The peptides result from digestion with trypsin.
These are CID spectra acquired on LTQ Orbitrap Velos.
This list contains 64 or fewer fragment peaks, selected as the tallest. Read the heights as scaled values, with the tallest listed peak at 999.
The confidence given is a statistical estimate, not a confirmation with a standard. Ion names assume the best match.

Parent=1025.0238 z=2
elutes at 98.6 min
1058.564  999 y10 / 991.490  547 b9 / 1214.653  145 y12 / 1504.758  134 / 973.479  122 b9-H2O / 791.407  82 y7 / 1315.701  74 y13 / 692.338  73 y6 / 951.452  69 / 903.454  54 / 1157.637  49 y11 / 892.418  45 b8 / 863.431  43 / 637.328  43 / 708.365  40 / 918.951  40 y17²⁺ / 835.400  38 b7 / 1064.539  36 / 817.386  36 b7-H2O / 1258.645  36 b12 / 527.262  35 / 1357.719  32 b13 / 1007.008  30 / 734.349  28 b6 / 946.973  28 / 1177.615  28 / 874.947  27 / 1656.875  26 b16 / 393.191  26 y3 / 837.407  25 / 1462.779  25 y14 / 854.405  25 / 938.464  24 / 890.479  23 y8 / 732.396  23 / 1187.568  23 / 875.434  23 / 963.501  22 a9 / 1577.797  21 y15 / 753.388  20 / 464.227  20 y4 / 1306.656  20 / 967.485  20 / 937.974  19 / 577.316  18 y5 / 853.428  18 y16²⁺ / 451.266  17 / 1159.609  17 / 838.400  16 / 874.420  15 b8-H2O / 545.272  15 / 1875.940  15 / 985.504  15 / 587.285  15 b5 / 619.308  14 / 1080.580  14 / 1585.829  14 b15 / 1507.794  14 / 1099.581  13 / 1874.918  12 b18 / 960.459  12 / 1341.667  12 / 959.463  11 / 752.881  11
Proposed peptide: VLMQDFTGVPAVVDLASMR
Posterior probability: 0.70
Alternative assignments: VLMQDFTGVPAVVDLAAM[Oxidation]R (confidence 0.30)
More than one sequence is compatible with the scan.
Observed mass: 2048.033 Da